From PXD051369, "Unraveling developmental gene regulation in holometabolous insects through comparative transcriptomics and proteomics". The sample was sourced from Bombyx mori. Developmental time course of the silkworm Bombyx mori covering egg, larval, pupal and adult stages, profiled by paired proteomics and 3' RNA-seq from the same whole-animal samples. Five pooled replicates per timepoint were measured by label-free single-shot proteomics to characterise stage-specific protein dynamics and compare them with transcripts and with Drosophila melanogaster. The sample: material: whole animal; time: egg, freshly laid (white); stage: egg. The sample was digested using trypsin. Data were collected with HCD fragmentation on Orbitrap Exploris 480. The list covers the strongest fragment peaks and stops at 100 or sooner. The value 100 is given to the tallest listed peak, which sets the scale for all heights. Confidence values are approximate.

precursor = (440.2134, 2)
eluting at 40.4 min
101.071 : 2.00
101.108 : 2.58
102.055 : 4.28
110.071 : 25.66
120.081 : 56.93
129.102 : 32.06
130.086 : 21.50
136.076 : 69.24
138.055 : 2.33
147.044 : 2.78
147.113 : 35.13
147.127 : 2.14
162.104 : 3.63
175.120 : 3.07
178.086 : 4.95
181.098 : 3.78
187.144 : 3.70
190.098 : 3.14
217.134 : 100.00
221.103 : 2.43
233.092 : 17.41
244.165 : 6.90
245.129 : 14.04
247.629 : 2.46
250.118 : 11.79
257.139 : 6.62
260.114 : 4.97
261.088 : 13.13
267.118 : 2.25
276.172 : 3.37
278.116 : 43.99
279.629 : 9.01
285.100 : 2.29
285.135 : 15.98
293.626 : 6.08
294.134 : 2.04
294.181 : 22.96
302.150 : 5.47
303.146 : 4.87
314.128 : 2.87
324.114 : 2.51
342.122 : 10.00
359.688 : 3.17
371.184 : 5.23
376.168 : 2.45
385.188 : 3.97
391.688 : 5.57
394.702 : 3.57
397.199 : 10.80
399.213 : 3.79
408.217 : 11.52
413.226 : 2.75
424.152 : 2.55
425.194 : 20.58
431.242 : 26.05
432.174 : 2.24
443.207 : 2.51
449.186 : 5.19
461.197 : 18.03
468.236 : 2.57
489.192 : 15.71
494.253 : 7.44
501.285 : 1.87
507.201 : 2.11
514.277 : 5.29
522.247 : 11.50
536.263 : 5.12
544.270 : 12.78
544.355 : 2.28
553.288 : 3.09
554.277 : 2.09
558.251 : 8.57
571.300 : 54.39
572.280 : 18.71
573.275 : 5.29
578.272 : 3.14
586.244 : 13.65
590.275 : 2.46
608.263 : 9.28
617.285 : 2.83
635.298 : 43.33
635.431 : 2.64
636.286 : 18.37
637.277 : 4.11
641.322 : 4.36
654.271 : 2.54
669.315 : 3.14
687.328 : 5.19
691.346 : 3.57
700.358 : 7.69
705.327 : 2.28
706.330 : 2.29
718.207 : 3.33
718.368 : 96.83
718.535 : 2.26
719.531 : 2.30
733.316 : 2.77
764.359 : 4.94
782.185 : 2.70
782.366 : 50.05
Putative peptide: PFGM[+15.9949]HFK
Chance of being right: 99%
Calculated mass: 878.4109 Da
Error: +1.5 ppm
Share of listed intensity explained: 60%
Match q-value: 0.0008
Precursor neutral mass: 878.412 Da
Order not fixed by the main ion series: none
Peak identities: 147.11: y1, 294.18: y2, 431.24: y3, 578.27: y4, 635.30: y5, 782.37: y6, 391.69: y6(2+), 245.13: b2, 302.15: b3, 449.19: b4, 586.24: b5, 293.63: b5(2+), 733.32: b6, 129.10: y1-H2O, 130.09: y1-NH3, 276.17: y2-H2O, 514.28: y4-CH4SO, 571.30: y5-CH4SO, 718.37: y6-CH4SO, 359.69: y6-CH4SO(2+), 385.19: b4-CH4SO, 522.25: b5-CH4SO, 669.32: b6-CH4SO, 217.13: a2, 558.25: a5, 408.22: precursor-CH4SO(2+), 342.12: internal GM[+15.9949]H, 432.17: internal M[+15.9949]HF, 489.19: internal FGM[+15.9949]H, 101.11: imm(K), 110.07: imm(H), 120.08: imm(F)